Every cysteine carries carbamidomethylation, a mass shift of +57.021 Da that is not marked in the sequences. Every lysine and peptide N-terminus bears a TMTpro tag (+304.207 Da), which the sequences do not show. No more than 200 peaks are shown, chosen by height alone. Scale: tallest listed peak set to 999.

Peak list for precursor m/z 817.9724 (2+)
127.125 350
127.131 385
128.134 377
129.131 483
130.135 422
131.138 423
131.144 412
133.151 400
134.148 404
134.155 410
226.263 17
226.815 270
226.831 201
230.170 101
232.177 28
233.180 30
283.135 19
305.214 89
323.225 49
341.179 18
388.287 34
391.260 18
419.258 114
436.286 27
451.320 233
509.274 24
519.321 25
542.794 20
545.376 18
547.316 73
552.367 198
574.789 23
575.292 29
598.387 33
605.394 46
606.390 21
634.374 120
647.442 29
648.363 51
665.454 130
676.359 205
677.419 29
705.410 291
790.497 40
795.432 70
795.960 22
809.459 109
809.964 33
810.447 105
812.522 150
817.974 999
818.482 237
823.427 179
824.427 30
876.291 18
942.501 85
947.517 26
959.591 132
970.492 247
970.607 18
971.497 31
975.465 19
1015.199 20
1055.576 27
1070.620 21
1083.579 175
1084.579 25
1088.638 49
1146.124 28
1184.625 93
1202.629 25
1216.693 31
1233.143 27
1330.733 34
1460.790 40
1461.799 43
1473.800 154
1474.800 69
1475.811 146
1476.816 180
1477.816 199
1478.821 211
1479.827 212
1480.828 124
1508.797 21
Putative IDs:
- NQEFFLTK, 99%
Modifications: only the fixed ones
Molecular formula: C64[13C]14H121N13[15N]4O20
Matched intensity: 71%
Backbone bonds with an ion: 7 of 7
From protein: Pyruvate dehydrogenase E1 component (ace, Q6MQR6)
Protein positions: 422-429
Observed mass: 1633.930 Da
Peak identities: 127.125 -> reporter ion, 127.131 -> reporter ion, 128.134 -> reporter ion, 129.131 -> reporter ion, 130.135 -> reporter ion, 131.138 -> reporter ion, 131.144 -> reporter ion, 133.151 -> reporter ion, 134.148 -> reporter ion, 134.155 -> reporter ion, 305.214 -> cleaved tag, 391.260 -> a1, 419.258 -> b1, 451.320 -> y1, 509.274 -> FFLT internal, 519.321 -> a2, 547.316 -> b2, 552.367 -> y2, 647.442 -> y3-H2O, 648.363 -> a3, 665.454 -> y3, 676.359 -> b3, 795.432 -> a4, 809.459 -> parent-NH3²⁺, 809.964 -> parent-NH3²⁺+i, 812.522 -> y4, 817.974 -> parent²⁺, 818.482 -> parent²⁺+i, 823.427 -> b4, 824.427 -> b4+i, 942.501 -> a5, 959.591 -> y5, 970.492 -> b5, 971.497 -> b5+i, 1070.620 -> y6-H2O, 1083.579 -> b6, 1084.579 -> b6+i, 1088.638 -> y6, 1184.625 -> b7, 1216.693 -> y7

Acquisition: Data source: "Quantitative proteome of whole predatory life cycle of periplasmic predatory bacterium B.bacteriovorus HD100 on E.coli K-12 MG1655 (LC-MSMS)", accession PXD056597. The biological source of the sample is Bdellovibrio bacteriovorus HD100. Recorded for this sample: strain: HD100 and K-12 MG1655; material: cell pellet; genotype: wild type; medium: Ca/HEPES buffer. The digesting enzyme was trypsin. The instrument was Orbitrap Fusion Lumos.